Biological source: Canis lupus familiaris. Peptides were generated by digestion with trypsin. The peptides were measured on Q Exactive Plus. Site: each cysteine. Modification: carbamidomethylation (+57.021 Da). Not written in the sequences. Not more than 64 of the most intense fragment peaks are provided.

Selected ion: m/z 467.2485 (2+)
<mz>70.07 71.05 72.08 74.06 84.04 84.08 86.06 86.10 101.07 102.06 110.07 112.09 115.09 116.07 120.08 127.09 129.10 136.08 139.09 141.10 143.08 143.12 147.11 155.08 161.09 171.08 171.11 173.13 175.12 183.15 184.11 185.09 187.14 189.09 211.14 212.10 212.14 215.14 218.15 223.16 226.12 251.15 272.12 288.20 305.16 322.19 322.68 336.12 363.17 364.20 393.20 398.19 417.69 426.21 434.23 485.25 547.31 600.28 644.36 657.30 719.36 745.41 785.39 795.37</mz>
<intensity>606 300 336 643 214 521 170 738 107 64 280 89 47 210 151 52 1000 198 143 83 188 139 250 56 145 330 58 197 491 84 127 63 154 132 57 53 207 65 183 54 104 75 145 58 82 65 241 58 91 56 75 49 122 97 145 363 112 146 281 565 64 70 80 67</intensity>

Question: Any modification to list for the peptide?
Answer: Nope.

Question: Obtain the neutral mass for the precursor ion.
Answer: 932.482 Da, calculated as (m/z − 1.00728) × 2.

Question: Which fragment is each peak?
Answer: y1 +K = 147.11; y2 +A = 218.15; y4 +SE = 434.23; y5 +L = 547.31; y6 +P = 644.36; y6^2+ = 322.68; y7 +T = 745.41; b2 +ST = 189.09; y1-H2O = 129.10; y7-H2O^2+ = 364.20; b2-H2O = 171.08; b3-H2O = 272.12; a2 = 161.09; imm P = 70.07; imm T = 74.06; imm E-H2O = 84.04; imm K-NH3 = 84.08; imm L/I = 86.10; imm E = 102.06

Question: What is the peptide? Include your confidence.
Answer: STTPLSEAK (99%)

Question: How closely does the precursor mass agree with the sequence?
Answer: Since the calculated m/z is 467.2480, the error works out to +1.0 ppm.

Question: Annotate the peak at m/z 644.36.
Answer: m/z 644.36 corresponds to y6, i.e. the last 6 residues (PLSEAK), charge 1+.

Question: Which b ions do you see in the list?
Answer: b2.

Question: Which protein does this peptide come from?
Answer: Microtubule associated protein 1B (A0A8C0QL07), residues 850 to 858 (shared; other genes: 3).